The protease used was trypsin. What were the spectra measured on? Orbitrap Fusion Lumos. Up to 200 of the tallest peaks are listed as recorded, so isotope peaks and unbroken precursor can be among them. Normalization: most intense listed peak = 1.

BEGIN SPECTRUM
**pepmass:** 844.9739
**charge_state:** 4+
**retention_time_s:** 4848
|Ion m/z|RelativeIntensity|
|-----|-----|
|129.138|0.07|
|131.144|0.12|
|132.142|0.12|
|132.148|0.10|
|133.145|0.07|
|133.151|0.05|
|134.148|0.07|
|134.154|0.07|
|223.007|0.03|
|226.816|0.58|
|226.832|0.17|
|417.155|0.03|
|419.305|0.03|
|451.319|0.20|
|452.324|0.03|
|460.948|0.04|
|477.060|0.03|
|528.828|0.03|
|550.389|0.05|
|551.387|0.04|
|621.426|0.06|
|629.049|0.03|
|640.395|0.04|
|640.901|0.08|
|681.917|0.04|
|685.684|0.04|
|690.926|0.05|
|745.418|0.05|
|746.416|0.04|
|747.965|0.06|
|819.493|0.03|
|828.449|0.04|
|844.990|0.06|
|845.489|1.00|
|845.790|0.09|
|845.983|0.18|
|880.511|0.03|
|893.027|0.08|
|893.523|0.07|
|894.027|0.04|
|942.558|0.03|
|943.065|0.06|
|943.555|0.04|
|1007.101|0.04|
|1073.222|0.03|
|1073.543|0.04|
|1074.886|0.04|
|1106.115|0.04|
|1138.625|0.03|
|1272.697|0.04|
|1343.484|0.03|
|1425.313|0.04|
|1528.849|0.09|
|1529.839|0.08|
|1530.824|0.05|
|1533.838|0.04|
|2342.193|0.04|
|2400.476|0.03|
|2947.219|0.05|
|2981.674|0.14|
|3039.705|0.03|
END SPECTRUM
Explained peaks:
451.319 y1
131.144 reporter
132.142 reporter
132.148 reporter
893.027 b11++
129.138 reporter
134.148 reporter
134.154 reporter
893.523 b11++ M+1
133.145 reporter
621.426 y3
943.065 b12++ M+1
133.151 reporter
550.389 y2
690.926 b7++
894.027 b11++ M+2
640.395 b6++
681.917 b7-H2O++
1106.115 b15-NH3++
452.324 y1 M+1
942.558 b12++
819.493 b10++
Top hit: [TMTpro]-TDQK[TMTpro]VVTLSGFVESQAQAEEAVK[TMTpro]
Assignment confidence: probable, 90%
Molecular formula: C130[13C]21H249N31[15N]6O48 | Calculated mass: 3375.8707 Da | Mass error: -1.3 ppm | Explained intensity: 29% | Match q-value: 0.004 | Precursor neutral mass: 3375.866 Da | Order taken from the database: T1-V6, L8-G10, E13-E20